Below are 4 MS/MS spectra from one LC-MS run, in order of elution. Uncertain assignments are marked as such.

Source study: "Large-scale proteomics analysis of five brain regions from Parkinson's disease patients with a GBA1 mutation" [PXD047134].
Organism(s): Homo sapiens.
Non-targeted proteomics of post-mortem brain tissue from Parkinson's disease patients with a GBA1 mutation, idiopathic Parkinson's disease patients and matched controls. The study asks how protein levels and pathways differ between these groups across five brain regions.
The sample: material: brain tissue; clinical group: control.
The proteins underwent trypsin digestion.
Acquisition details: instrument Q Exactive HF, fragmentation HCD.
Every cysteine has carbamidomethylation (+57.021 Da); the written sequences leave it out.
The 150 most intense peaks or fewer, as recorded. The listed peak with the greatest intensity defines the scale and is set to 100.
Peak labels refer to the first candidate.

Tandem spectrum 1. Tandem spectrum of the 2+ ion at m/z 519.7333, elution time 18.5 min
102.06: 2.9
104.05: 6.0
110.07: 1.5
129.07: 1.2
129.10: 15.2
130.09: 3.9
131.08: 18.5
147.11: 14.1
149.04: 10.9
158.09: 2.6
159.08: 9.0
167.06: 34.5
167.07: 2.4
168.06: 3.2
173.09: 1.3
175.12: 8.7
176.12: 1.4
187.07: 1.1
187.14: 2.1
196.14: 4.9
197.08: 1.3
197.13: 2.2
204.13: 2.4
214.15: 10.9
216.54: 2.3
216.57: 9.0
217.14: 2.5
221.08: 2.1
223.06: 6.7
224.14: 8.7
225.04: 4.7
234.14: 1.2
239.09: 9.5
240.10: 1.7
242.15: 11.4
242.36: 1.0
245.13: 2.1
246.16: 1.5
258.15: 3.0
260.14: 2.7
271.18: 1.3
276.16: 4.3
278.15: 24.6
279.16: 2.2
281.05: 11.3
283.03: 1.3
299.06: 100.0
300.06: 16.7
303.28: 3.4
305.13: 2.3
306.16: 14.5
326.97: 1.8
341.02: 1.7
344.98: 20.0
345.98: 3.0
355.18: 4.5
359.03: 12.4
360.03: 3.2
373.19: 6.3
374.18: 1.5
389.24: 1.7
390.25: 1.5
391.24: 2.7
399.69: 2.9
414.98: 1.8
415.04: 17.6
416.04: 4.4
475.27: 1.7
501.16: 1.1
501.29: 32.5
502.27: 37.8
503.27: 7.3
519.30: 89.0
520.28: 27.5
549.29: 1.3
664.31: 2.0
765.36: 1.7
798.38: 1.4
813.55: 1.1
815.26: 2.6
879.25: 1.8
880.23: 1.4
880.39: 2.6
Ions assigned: y1 147.11 | y2 234.14 | y5 549.29 | y6 664.31 | y7 765.36 | y8 880.39 | b2 159.08 | y1-H2O 129.10 | y1-NH3 130.09 | y7-H2O(2+) 374.18 | a2 131.08
Proposed peptide: SADTDVDTSK [90%]
Mass error: +0.7 ppm; Cleavages seen: 6 of 9; Measured neutral mass: 1037.452 Da; Peptide ends: one end was not made by the enzyme

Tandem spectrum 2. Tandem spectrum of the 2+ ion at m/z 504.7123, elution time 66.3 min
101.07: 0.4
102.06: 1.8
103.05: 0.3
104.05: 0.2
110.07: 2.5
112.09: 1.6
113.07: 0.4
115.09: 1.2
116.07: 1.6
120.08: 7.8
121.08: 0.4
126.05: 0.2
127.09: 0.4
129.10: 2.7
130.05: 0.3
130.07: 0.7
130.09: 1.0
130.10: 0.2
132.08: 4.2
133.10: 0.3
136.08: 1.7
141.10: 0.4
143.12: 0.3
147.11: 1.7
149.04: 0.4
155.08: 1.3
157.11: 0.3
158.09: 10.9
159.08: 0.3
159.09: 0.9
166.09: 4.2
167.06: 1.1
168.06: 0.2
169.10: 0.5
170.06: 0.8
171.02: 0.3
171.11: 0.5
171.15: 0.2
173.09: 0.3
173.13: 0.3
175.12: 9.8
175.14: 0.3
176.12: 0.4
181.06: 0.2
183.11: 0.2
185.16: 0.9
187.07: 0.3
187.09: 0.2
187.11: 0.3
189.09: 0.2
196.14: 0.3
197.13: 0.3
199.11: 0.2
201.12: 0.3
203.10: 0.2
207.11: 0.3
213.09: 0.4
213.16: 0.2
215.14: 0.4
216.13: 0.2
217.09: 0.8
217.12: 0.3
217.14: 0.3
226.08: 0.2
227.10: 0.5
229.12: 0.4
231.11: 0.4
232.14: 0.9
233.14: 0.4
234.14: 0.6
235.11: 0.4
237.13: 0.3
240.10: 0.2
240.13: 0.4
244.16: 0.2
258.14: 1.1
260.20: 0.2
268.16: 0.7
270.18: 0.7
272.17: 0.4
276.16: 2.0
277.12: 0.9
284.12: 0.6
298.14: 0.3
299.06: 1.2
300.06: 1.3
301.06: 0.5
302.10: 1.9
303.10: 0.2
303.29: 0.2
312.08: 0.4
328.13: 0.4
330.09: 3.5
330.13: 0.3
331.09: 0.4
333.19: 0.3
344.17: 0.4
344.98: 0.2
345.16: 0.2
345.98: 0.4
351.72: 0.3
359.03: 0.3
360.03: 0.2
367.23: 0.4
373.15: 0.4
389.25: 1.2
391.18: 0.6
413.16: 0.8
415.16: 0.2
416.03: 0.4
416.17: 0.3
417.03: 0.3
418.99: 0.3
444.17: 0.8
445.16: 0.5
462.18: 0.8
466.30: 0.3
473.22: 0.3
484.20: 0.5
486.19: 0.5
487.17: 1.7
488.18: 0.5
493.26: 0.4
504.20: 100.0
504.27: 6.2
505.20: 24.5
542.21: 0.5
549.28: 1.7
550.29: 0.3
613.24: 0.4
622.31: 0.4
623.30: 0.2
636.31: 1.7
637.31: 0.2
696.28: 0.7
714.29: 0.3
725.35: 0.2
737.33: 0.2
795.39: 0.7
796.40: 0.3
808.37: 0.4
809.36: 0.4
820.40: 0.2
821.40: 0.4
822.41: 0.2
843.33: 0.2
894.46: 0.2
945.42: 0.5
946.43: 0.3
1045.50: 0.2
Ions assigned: y1 166.09 | b2 169.10 | b3 298.14 | b5 484.20 | b6 613.24 | b7 714.29 | b8 843.33 | y2-H2O 277.12 | b7-H2O 696.28 | a2 141.10 | imm(E) 102.06 | imm(F) 120.08 | imm(F) iso1 121.08
Proposed peptide: APEGEETEF [50%]
Measured neutral mass: 1007.410 Da

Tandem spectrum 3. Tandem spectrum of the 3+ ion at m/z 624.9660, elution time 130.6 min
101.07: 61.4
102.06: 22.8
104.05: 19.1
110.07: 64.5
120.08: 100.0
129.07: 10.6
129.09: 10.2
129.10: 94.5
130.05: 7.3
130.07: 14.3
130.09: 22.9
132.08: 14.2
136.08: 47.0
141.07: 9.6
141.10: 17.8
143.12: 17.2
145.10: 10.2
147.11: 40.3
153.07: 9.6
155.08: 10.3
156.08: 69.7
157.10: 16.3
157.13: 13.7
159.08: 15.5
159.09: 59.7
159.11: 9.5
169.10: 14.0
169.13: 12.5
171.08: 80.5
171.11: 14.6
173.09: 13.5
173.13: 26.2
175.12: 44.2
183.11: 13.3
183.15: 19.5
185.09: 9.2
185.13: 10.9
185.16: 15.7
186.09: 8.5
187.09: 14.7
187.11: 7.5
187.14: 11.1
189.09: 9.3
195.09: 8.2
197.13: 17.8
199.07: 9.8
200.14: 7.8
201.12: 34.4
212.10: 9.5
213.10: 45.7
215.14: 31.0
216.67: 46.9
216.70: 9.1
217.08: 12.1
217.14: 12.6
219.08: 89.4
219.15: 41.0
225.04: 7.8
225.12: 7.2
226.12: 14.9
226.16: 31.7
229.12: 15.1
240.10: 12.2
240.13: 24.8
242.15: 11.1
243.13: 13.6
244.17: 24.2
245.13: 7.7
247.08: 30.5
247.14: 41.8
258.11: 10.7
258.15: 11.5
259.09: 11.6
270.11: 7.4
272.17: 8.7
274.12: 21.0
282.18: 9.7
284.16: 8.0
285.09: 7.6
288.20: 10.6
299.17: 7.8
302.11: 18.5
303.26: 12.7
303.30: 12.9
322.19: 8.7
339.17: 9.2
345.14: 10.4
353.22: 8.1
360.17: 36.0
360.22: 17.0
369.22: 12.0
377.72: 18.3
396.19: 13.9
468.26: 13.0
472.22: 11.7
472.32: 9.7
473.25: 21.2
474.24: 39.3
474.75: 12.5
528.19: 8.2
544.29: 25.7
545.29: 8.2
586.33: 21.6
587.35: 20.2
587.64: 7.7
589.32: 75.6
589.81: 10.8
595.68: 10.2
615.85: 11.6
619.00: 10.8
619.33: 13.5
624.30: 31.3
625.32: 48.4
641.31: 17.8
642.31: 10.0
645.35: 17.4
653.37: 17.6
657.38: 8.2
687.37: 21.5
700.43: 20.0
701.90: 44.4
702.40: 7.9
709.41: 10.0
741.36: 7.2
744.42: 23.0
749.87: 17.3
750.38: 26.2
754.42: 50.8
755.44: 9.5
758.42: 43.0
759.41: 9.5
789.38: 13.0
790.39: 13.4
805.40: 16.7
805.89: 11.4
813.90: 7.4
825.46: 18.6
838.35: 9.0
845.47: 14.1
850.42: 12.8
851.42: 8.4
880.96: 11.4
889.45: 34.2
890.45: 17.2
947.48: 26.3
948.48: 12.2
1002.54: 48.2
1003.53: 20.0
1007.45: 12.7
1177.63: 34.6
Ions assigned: y1 156.08 | y2 213.10 | y3 360.17 | y4 473.25 | y5 544.29 | y6 657.38 | y7 754.42 | y7(2+) 377.72 | y8 825.46 | y14(2+) 749.87 | y15(2+) 813.90 | b2 247.08 | y2-H2O 195.09 | y14-NH3(2+) 741.36 | y15-NH3(2+) 805.40 | a2 219.08 | internal APL 282.18 | internal APLA 353.22 | imm(Q) 101.07 | imm(E) 102.06 | imm(M) 104.05 | imm(H) 110.07 | imm(F) 120.08 | y5 iso1 545.29 | y14(2+) iso1 750.38
Proposed peptide: DMQGTEEEKAPLALFGH [99%]
Mass error: +2.0 ppm; Cleavages seen: 10 of 16; Measured neutral mass: 1871.876 Da; Peptide ends: one end was not made by the enzyme

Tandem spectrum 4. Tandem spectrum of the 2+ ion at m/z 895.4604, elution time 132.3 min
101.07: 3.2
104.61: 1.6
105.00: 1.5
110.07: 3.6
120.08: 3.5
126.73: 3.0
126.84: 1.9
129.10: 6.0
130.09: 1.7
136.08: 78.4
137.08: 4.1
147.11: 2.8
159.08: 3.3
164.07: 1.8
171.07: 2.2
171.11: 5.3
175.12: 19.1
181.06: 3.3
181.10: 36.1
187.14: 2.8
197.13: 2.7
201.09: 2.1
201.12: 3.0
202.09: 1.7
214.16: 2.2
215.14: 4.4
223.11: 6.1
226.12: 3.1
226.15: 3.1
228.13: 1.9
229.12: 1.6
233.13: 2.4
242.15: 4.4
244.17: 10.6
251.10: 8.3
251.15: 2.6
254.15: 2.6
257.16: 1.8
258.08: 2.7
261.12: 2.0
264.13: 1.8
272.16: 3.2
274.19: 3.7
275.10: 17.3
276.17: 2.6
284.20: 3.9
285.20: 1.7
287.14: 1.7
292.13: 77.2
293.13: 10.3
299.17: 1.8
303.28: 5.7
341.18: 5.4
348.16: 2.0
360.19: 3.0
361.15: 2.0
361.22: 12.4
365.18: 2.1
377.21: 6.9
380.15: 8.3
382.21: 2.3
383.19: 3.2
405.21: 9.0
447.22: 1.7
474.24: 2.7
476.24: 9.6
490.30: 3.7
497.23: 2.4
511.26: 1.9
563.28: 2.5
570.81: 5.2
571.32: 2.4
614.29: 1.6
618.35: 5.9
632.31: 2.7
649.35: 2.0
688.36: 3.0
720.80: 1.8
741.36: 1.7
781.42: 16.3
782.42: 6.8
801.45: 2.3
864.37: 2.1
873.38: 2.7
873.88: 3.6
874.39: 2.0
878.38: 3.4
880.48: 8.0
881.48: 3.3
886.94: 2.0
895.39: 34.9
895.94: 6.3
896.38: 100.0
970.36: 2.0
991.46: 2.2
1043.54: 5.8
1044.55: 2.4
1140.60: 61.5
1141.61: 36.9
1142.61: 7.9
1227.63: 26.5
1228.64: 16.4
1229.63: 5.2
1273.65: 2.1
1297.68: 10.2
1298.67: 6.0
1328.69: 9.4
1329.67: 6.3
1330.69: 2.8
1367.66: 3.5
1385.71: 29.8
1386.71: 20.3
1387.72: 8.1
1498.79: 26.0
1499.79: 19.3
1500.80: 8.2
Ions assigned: y1 175.12 | y2 276.17 | y3 377.21 | y4 490.30 | y5 618.35 | y6 781.42 | y7 880.48 | y8 1043.54 | y9 1140.60 | y9(2+) 570.81 | y10 1227.63 | y11 1328.69 | y12 1385.71 | y13 1498.79 | b2 292.13 | b3 405.21 | b5 563.28 | y3-NH3 360.19 | b2-NH3 275.10 | b6-H2O 632.31 | a2 264.13 | parent-NH3(2+) 886.94 | internal GT 159.08 | internal LG 171.11 | internal LT-CO 187.14 | internal LT-H2O 197.13 | internal QL-CO 214.16 | internal LT 215.14 | internal QL 242.15 | internal LGT-H2O 254.15 | internal LGT 272.16 | internal QLG 299.17 | internal SPY 348.16 | imm(Q) 101.07 | imm(Y) 136.08 | imm(Y) iso1 137.08 | b2 iso1 293.13 | y6 iso1 782.42 | y7 iso1 881.48 | y8 iso1 1044.55 | y9 iso1 1141.61 | y9 iso2 1142.61 | y10 iso1 1228.64 | y10 iso2 1229.63 | y12 iso1 1386.71 | y12 iso2 1387.72 | y13 iso1 1499.79 | y13 iso2 1500.80
Proposed peptide: YQLGTSPYVYQLTTR [99%]
Mass error: +0.9 ppm; Cleavages seen: 13 of 14; Measured neutral mass: 1788.906 Da